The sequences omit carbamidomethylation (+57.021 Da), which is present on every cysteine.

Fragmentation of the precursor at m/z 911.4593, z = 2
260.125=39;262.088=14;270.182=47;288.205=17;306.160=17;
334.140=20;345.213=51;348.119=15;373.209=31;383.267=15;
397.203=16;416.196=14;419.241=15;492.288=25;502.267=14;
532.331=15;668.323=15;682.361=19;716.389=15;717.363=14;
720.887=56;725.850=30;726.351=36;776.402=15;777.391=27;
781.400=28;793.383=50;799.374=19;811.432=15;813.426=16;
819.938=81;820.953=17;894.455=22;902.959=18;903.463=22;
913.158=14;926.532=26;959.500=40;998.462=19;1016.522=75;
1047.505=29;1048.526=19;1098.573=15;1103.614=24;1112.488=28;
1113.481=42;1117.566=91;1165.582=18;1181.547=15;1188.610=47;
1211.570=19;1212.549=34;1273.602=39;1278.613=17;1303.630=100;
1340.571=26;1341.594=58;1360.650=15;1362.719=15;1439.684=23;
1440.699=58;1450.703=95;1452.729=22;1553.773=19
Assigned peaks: {"260.125": "b3", "306.160": "y2", "345.213": "a4", "373.209": "b4", "419.241": "y3", "502.267": "b5-H2O", "532.331": "y4", "902.959": "parent-NH3++", "903.463": "parent-NH3++ iso1", "959.500": "y8", "1016.522": "y9", "1047.505": "b11", "1117.566": "y10", "1188.610": "y11"}
Top candidate: TTGIFNATGPSQDLLMR, 0.99
Molecular formula: C78H128N22O26S; Calculated mass: 1820.9091 Da; Share of listed intensity explained: 26%; Bond coverage: 10 of 16; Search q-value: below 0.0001; Residues whose order the peaks leave open: T1-G3, F5-N6, P10-S11, Q12-D13, M16-R17

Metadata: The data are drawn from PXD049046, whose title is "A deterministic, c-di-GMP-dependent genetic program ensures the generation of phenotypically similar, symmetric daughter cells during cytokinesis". Source organism: Myxococcus xanthus. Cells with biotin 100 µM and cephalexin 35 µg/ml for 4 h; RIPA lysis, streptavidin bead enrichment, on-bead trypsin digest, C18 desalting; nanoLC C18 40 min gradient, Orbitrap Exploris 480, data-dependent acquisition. Recorded for this sample: material: cells; treatment: biotin 100 µM and cephalexin 35 µg/ml; time: 4 h; medium: 1% CTT liquid medium; extract: streptavidin enrichment of biotinylated proteins, on-bead tryptic digest. Proteolysis: trypsin. Acquisition: HCD on Orbitrap Exploris 480.